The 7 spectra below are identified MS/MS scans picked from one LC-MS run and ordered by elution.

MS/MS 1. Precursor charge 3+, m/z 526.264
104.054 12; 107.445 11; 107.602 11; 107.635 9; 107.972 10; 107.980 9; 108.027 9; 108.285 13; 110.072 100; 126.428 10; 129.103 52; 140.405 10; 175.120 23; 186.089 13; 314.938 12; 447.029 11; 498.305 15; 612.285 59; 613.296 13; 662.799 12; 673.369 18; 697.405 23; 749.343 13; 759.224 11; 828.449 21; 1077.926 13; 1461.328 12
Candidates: {"VRIEAQMHGGGHER": 0.90}
PTMs: none
Peak labels:
104.054 12 immonium M; 107.445 11 none; 107.602 11 none; 107.635 9 none; 107.972 10 none; 107.980 9 none; 108.027 9 none; 108.285 13 none; 110.072 100 immonium H; 126.428 10 none; 129.103 52 none; 140.405 10 none; 175.120 23 y1; 186.089 13 none; 314.938 12 none; 447.029 11 none; 498.305 15 b4; 612.285 59 y6; 613.296 13 none; 662.799 12 none; 673.369 18 none; 697.405 23 b6; 749.343 13 y7; 759.224 11 none; 828.449 21 b7; 1077.926 13 none; 1461.328 12 none

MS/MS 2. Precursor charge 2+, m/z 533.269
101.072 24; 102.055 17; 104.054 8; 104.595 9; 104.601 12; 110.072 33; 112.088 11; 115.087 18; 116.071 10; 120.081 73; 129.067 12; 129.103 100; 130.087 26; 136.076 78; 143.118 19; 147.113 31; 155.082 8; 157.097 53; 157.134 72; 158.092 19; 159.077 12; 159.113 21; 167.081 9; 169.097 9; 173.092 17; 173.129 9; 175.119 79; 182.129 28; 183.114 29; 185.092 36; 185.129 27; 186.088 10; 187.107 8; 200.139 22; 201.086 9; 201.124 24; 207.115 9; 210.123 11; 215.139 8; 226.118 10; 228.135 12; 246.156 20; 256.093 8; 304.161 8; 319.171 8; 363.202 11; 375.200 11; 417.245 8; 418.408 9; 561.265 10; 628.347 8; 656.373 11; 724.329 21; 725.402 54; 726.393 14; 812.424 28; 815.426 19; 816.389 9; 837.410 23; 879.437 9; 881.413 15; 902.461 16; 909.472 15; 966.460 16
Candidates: {"VSDTM[+15.9949]VIER": 0.90}
PTMs: oxidation on M5
Peak labels:
101.072 24 none; 102.055 17 immonium E; 104.054 8 immonium M; 104.595 9 none; 104.601 12 none; 110.072 33 none; 112.088 11 immonium R-NH3; 115.087 18 none; 116.071 10 none; 120.081 73 none; 129.067 12 none; 129.103 100 none; 130.087 26 none; 136.076 78 none; 143.118 19 none; 147.113 31 none; 155.082 8 none; 157.097 53 none; 157.134 72 none; 158.092 19 y1-NH3; 159.077 12 none; 159.113 21 a2; 167.081 9 none; 169.097 9 b2-H2O; 173.092 17 none; 173.129 9 none; 175.119 79 y1; 182.129 28 none; 183.114 29 none; 185.092 36 none; 185.129 27 none; 186.088 10 none; 187.107 8 b2; 200.139 22 none; 201.086 9 none; 201.124 24 none; 207.115 9 none; 210.123 11 none; 215.139 8 none; 226.118 10 none; 228.135 12 none; 246.156 20 none; 256.093 8 none; 304.161 8 y2; 319.171 8 none; 363.202 11 none; 375.200 11 none; 417.245 8 y3; 418.408 9 none; 561.265 10 none; 628.347 8 none; 656.373 11 none; 724.329 21 none; 725.402 54 none; 726.393 14 none; 812.424 28 none; 815.426 19 y7-CH4SO; 816.389 9 none; 837.410 23 none; 879.437 9 y7; 881.413 15 none; 902.461 16 y8-CH4SO; 909.472 15 none; 966.460 16 y8

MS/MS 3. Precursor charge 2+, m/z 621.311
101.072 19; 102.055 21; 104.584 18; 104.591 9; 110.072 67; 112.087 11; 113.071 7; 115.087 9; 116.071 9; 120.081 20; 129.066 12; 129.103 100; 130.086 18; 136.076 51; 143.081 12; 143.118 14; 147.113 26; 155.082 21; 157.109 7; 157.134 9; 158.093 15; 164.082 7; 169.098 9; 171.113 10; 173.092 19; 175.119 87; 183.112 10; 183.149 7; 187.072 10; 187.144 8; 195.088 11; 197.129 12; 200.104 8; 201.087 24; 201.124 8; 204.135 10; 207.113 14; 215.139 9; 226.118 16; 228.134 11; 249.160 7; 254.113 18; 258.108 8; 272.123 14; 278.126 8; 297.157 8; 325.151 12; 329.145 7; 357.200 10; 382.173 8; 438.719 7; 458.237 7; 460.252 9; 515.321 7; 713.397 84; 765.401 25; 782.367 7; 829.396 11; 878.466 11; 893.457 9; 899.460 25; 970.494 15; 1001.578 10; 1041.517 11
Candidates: {"EAAAGEPGVAVDR": 0.99}
PTMs: none
Peak labels:
101.072 19 none; 102.055 21 a1; 104.584 18 none; 104.591 9 none; 110.072 67 none; 112.087 11 immonium R-NH3; 113.071 7 none; 115.087 9 none; 116.071 9 none; 120.081 20 none; 129.066 12 none; 129.103 100 none; 130.086 18 none; 136.076 51 none; 143.081 12 none; 143.118 14 none; 147.113 26 none; 155.082 21 none; 157.109 7 y1-H2O; 157.134 9 none; 158.093 15 y1-NH3; 164.082 7 none; 169.098 9 none; 171.113 10 none; 173.092 19 a2; 175.119 87 y1; 183.112 10 none; 183.149 7 none; 187.072 10 none; 187.144 8 none; 195.088 11 none; 197.129 12 none; 200.104 8 AAG internal; 201.087 24 b2; 201.124 8 none; 204.135 10 none; 207.113 14 none; 215.139 9 none; 226.118 16 none; 228.134 11 GVA internal; 249.160 7 none; 254.113 18 b3-H2O; 258.108 8 AGE internal; 272.123 14 b3; 278.126 8 none; 297.157 8 none; 325.151 12 b4-H2O; 329.145 7 AAGE internal; 357.200 10 y7^2; 382.173 8 b5-H2O; 438.719 7 none; 458.237 7 none; 460.252 9 y4; 515.321 7 none; 713.397 84 y7; 765.401 25 none; 782.367 7 b9; 829.396 11 none; 878.466 11 none; 893.457 9 none; 899.460 25 y9; 970.494 15 y10; 1001.578 10 none; 1041.517 11 y11

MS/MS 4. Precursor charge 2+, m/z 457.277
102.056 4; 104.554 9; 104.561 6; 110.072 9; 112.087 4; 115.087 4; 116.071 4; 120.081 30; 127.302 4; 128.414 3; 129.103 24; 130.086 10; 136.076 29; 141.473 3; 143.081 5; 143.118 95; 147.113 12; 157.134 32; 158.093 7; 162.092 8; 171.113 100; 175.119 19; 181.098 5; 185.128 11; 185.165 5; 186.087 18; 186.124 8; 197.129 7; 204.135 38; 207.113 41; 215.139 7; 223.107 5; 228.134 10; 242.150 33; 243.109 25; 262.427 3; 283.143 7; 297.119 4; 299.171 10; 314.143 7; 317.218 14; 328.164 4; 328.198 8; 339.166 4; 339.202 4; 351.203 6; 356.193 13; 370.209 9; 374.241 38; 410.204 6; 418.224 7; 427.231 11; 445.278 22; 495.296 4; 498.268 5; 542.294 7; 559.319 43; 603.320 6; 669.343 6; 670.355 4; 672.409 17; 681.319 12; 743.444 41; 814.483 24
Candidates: {"VAAINAGIGK": 0.99}
PTMs: none
Peak labels:
102.056 4 none; 104.554 9 none; 104.561 6 none; 110.072 9 none; 112.087 4 none; 115.087 4 AA-CO internal; 116.071 4 none; 120.081 30 none; 127.302 4 none; 128.414 3 none; 129.103 24 y1-H2O; 130.086 10 y1-NH3; 136.076 29 none; 141.473 3 none; 143.081 5 AA internal; 143.118 95 a2; 147.113 12 y1; 157.134 32 AI-CO internal; 158.093 7 NA-CO internal; 162.092 8 none; 171.113 100 b2; 175.119 19 none; 181.098 5 none; 185.128 11 AI internal; 185.165 5 none; 186.087 18 NA internal; 186.124 8 y2-H2O; 197.129 7 none; 204.135 38 y2; 207.113 41 none; 215.139 7 none; 223.107 5 none; 228.134 10 IN internal; 242.150 33 b3; 243.109 25 NAG internal; 262.427 3 none; 283.143 7 none; 297.119 4 none; 299.171 10 AIN internal; 314.143 7 none; 317.218 14 y3; 328.164 4 none; 328.198 8 y7-NH3^2; 339.166 4 none; 339.202 4 none; 351.203 6 none; 356.193 13 INAG internal; 370.209 9 AAIN internal; 374.241 38 y4; 410.204 6 none; 418.224 7 none; 427.231 11 none; 445.278 22 y5; 495.296 4 none; 498.268 5 none; 542.294 7 y6-NH3; 559.319 43 y6; 603.320 6 none; 669.343 6 none; 670.355 4 none; 672.409 17 y7; 681.319 12 none; 743.444 41 y8; 814.483 24 y9

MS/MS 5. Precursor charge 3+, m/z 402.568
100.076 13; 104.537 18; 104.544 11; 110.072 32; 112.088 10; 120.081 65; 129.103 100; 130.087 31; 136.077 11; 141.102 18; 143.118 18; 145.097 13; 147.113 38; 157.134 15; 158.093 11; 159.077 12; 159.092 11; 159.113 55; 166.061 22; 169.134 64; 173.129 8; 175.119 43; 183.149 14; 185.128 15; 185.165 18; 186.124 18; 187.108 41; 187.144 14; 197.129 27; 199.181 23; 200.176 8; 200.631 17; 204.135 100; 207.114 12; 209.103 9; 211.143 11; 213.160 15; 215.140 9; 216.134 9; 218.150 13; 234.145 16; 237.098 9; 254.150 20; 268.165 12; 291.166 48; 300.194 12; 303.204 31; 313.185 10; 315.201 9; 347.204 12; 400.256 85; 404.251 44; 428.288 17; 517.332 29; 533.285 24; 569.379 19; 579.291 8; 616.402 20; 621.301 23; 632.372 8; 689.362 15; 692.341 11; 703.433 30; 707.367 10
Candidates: {"KVSFTGSVPVGK": 0.99}
PTMs: none
Peak labels:
100.076 13 none; 104.537 18 none; 104.544 11 none; 110.072 32 none; 112.088 10 none; 120.081 65 immonium F; 129.103 100 y1-H2O; 130.087 31 y1-NH3; 136.077 11 none; 141.102 18 none; 143.118 18 none; 145.097 13 none; 147.113 38 y1; 157.134 15 none; 158.093 11 none; 159.077 12 none; 159.092 11 none; 159.113 55 none; 166.061 22 none; 169.134 64 none; 173.129 8 none; 175.119 43 none; 183.149 14 none; 185.128 15 none; 185.165 18 none; 186.124 18 y2-H2O; 187.108 41 y2-NH3; 187.144 14 none; 197.129 27 none; 199.181 23 none; 200.176 8 a2; 200.631 17 y4^2; 204.135 100 y2; 207.114 12 none; 209.103 9 none; 211.143 11 b2-NH3; 213.160 15 none; 215.140 9 none; 216.134 9 none; 218.150 13 none; 234.145 16 none; 237.098 9 none; 254.150 20 PVG internal; 268.165 12 none; 291.166 48 none; 300.194 12 none; 303.204 31 y3; 313.185 10 y7-H2O^2; 315.201 9 b3; 347.204 12 none; 400.256 85 y4; 404.251 44 none; 428.288 17 none; 517.332 29 none; 533.285 24 none; 569.379 19 none; 579.291 8 none; 616.402 20 none; 621.301 23 none; 632.372 8 none; 689.362 15 b7-H2O; 692.341 11 none; 703.433 30 none; 707.367 10 b7
Probable co-eluting peptide: VSVILGSK/2 at m/z 401.76, with 234.145 is y2, 291.166 is y3, 404.251 is y4, 517.332 is y5, 616.402 is y6, 703.433 is y7

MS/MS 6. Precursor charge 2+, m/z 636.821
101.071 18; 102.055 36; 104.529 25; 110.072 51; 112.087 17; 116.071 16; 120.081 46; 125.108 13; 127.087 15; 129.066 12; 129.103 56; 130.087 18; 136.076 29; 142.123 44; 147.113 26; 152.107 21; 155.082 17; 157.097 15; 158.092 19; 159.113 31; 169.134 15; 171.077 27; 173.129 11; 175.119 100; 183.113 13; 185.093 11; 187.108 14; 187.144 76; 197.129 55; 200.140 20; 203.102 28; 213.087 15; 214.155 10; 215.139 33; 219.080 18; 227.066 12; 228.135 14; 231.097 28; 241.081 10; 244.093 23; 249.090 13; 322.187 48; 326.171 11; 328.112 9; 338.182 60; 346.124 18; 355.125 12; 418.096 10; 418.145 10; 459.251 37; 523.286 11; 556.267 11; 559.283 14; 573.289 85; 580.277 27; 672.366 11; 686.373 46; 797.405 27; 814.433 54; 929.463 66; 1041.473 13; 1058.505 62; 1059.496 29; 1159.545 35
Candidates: {"LTEDQLNHFR": 0.99}
PTMs: none
Peak labels:
101.071 18 immonium Q; 102.055 36 immonium E; 104.529 25 none; 110.072 51 immonium H; 112.087 17 immonium R-NH3; 116.071 16 none; 120.081 46 immonium F; 125.108 13 none; 127.087 15 none; 129.066 12 none; 129.103 56 none; 130.087 18 none; 136.076 29 none; 142.123 44 none; 147.113 26 none; 152.107 21 none; 155.082 17 none; 157.097 15 none; 158.092 19 y1-NH3; 159.113 31 none; 169.134 15 none; 171.077 27 none; 173.129 11 none; 175.119 100 y1; 183.113 13 none; 185.093 11 none; 187.108 14 none; 187.144 76 a2; 197.129 55 b2-H2O; 200.140 20 LN-CO internal; 203.102 28 TE-CO internal; 213.087 15 TE-H2O internal; 214.155 10 none; 215.139 33 b2; 219.080 18 none; 227.066 12 none; 228.135 14 LN internal; 231.097 28 TE internal; 241.081 10 none; 244.093 23 DQ internal; 249.090 13 none; 322.187 48 y2; 326.171 11 b3-H2O; 328.112 9 TED-H2O internal; 338.182 60 none; 346.124 18 TED internal; 355.125 12 none; 418.096 10 none; 418.145 10 none; 459.251 37 y3; 523.286 11 none; 556.267 11 y4-NH3; 559.283 14 none; 573.289 85 y4; 580.277 27 y9^2; 672.366 11 none; 686.373 46 y5; 797.405 27 y6-NH3; 814.433 54 y6; 929.463 66 y7; 1041.473 13 y8-NH3; 1058.505 62 y8; 1059.496 29 none; 1159.545 35 y9

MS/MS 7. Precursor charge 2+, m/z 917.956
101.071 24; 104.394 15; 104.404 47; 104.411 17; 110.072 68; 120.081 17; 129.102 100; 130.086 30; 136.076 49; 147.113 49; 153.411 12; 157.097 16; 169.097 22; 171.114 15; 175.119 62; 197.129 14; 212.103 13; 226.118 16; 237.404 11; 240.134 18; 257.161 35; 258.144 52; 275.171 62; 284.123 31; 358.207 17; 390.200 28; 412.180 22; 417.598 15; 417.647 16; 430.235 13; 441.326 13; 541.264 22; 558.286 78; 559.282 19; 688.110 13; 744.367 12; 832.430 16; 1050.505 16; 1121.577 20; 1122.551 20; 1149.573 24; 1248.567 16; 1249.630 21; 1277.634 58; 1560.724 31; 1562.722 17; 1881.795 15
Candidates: {"RDQFTLAMSVQPADQK": 0.90}
PTMs: none
Peak labels:
101.071 24 immonium Q; 104.394 15 none; 104.404 47 none; 104.411 17 none; 110.072 68 none; 120.081 17 immonium F; 129.102 100 y1-H2O; 130.086 30 y1-NH3; 136.076 49 none; 147.113 49 y1; 153.411 12 none; 157.097 16 none; 169.097 22 none; 171.114 15 none; 175.119 62 none; 197.129 14 none; 212.103 13 none; 226.118 16 none; 237.404 11 none; 240.134 18 none; 257.161 35 y2-H2O; 258.144 52 y2-NH3; 275.171 62 y2; 284.123 31 PAD internal; 358.207 17 none; 390.200 28 y3; 412.180 22 QPAD internal; 417.598 15 none; 417.647 16 none; 430.235 13 none; 441.326 13 none; 541.264 22 y5-NH3; 558.286 78 y5; 559.282 19 none; 688.110 13 none; 744.367 12 b6-NH3; 832.430 16 b7; 1050.505 16 b9; 1121.577 20 a10; 1122.551 20 none; 1149.573 24 b10; 1248.567 16 none; 1249.630 21 a11; 1277.634 58 b11; 1560.724 31 none; 1562.722 17 none; 1881.795 15 none

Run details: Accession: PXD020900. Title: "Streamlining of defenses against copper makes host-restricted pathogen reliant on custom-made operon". This sample is of Bordetella bronchiseptica origin. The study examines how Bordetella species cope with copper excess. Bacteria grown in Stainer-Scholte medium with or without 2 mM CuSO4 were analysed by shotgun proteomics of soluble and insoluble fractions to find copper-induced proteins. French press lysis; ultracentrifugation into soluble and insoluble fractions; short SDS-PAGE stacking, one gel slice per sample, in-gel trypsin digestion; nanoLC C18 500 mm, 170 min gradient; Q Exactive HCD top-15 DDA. Sample details: material: cells; medium: Stainer-Scholte medium. The protease here was trypsin. Recorded on Q Exactive.